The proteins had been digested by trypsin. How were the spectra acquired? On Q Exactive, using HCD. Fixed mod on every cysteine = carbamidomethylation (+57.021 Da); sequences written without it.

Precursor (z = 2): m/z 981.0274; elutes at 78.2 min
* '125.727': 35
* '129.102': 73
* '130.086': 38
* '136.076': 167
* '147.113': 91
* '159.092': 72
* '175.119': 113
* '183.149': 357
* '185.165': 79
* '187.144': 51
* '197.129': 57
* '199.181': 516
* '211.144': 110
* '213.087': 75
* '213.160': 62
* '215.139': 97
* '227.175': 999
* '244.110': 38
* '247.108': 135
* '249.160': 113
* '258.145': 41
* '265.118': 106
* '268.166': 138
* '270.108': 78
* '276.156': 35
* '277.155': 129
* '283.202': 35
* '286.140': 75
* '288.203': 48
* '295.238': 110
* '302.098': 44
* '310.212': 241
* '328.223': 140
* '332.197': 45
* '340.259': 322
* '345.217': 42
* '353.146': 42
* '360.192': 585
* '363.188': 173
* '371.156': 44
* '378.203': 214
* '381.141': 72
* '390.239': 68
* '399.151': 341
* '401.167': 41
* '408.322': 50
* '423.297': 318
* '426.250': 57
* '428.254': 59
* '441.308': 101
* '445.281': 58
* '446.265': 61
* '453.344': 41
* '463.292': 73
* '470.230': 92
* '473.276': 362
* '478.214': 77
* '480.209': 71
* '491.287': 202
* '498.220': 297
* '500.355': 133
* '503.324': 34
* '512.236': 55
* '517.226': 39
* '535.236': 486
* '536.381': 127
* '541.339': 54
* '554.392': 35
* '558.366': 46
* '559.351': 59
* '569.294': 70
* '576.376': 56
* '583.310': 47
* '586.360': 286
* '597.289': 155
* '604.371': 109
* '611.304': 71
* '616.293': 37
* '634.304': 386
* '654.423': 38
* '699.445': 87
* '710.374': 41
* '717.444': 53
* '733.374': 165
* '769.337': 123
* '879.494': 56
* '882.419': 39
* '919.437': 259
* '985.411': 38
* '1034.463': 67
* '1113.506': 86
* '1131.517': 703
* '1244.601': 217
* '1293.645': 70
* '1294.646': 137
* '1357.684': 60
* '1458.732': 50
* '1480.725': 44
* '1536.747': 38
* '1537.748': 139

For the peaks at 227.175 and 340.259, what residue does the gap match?
The difference is 113.084, which corresponds to leucine or isoleucine (L/I), residue mass 113.084.

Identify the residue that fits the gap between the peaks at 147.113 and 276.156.
gap=129.043; residue=glutamate (E); residue mass=129.043

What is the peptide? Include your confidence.
LLIYTILPDGEVVGDSEK 99%

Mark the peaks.
147.11 y1 | 276.16 y2 | 363.19 y3 | 478.21 y4 | 535.24 y5 | 634.30 y6 | 733.37 y7 | 919.44 y9 | 1034.46 y10 | 1131.52 y11 | 1244.60 y12 | 1357.68 y13 | 1458.73 y14 | 227.18 b2 | 340.26 b3 | 503.32 b4 | 604.37 b5 | 129.10 y1-18 | 130.09 y1-17 | 258.15 y2-18 | 517.23 y5-18 | 616.29 y6-18 | 1113.51 y11-18 | 586.36 b5-18 | 699.45 b6-18 | 199.18 a2 | 576.38 a5 | 183.15 int. LP-28 | 187.14 int. TI-28 | 197.13 int. TI-18 | 211.14 int. LP | 213.09 int. PD | 215.14 int. TI | 247.11 int. YT-18 | 249.16 int. IY-28 | 265.12 int. YT | 270.11 int. PDG | 277.16 int. IY | 286.14 int. GEV | 302.10 int. DGE | 310.21 int. TIL-18 | 328.22 int. TIL | 360.19 int. IYT-18 | 378.20 int. IYT | 390.24 int. LIY | 399.15 int. PDGE | 401.17 int. DGEV | 491.29 int. LIYT | 498.22 int. PDGEV | 597.29 int. PDGEVV | 136.08 imm Y

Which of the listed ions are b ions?
b2, b3, b4 and b5.

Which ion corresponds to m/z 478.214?
The annotation at m/z 478.214 is y4, which stands for the last 4 residues (DSEK), charge 1+.

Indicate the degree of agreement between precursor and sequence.
The theoretical value, m/z 981.0275, yields a relative error of -0.1 ppm.

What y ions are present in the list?
y1, y2, y3, y4, y5, y6, y7, y9, y10, y11, y12, y13 and y14.